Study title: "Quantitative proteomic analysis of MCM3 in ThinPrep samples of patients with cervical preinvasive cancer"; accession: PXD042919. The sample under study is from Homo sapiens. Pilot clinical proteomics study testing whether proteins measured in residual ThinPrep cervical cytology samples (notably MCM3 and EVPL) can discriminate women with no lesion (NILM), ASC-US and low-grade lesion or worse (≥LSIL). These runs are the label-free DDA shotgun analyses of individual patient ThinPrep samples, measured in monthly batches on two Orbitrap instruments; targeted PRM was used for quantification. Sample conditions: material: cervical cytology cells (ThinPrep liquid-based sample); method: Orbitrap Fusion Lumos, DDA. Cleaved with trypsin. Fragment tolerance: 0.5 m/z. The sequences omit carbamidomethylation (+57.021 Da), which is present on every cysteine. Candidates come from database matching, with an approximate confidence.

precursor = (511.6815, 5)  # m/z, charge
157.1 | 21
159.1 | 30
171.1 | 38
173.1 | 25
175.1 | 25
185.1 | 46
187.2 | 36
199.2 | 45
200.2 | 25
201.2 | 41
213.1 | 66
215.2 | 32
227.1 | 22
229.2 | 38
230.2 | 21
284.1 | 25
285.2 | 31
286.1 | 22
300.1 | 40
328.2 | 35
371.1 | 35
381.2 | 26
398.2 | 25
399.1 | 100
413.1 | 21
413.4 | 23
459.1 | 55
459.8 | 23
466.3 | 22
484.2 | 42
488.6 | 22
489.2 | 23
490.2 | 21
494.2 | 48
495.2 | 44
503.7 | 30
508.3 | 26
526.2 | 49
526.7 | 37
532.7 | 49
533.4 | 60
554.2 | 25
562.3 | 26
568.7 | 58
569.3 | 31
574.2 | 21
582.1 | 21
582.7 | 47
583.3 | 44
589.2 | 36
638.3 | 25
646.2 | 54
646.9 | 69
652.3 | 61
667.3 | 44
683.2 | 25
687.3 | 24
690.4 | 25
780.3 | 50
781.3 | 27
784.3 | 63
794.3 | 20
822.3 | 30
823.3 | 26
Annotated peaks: 285.2 = y2-H2O; 489.2 = y4; 508.3 = parent-H2O 5+; 526.2 = b9 2+; 582.7 = b10 2+; 652.3 = y5; 780.3 = y6; 781.3 = y6 isotope
Suggested sequence: TKLEEHLE[Methyl]GIVNIFHQYSVRK (prob. 0.35); TKLE[Methyl]EHLEGIVNIFHQYSVRK (prob. 0.25); TKLEE[Methyl]HLEGIVNIFHQYSVRK (prob. 0.25)
Protein match: Protein S100-A12 (S100A12, P80511); Protein's organism: Homo sapiens; Neutral mass: 2553.371 Da